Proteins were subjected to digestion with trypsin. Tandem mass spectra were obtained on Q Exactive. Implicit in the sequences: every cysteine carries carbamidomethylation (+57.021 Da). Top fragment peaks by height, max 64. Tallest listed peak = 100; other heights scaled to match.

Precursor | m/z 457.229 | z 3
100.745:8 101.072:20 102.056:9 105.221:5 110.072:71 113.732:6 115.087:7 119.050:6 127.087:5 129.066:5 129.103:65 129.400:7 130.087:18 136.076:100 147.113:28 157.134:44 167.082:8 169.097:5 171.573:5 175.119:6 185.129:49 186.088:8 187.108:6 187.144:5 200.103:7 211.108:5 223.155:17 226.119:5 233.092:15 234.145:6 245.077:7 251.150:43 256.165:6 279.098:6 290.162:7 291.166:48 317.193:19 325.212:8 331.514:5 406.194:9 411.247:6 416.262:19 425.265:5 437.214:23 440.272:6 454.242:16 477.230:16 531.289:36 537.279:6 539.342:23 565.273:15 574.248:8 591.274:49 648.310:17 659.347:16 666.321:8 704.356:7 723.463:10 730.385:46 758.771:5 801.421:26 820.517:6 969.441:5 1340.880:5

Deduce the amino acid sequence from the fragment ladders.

For precursor m/z 457.229 and charge 3+: neutral mass 1368.665 Da.

y ladder as read from the C-terminus, with water plus a proton (19.018) as the base:
y1 147.113: +128.095 = K
y2 234.145: +87.032 = S
y3 291.166: +57.021 = G
y4 406.194: +115.028 = D
y5 477.230: +71.036 = A
y6 591.274: +114.044 = N
y7 704.356: +113.082 = L/I
From the last y ion up to MH+: 665.32 = an unresolved gap

b series, N-terminal residue first, counted from a proton (1.007):
b2 251.150: +250.143 = a gap that may be H + L/I (this step gives no order)
b(n) 437.214: +186.064 = a gap that may be W, or A + D, or E + G (this step gives no order)
b(n) 565.273: +128.059 = Q
b(n) 666.321: +101.048 = T

What the steps support is [gap 250.143][gap 186.064]QTLNADGSK; they leave the rest open. Read L as L or I.

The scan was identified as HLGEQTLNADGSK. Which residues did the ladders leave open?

- HL: calculated 250.143, observed 250.143
- GE: calculated 186.064, observed 186.064
Total: 1368.663 Da calculated, 1368.665 Da from the precursor.

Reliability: 0.99
Marked peaks: imm Q (101.072), imm E (102.056), imm H (110.072), y1-H2O (129.103), y1-NH3 (130.087), y1 (147.113), a2 (223.155), y2 (234.145), b2 (251.150), b3-H2O (290.162), y3 (291.166), y4 (406.194), b4 (437.214), y5 (477.230), a5 (537.279), b5 (565.273), y6-NH3 (574.248), y6 (591.274), b6-H2O (648.310), b6 (666.321), y7 (704.356)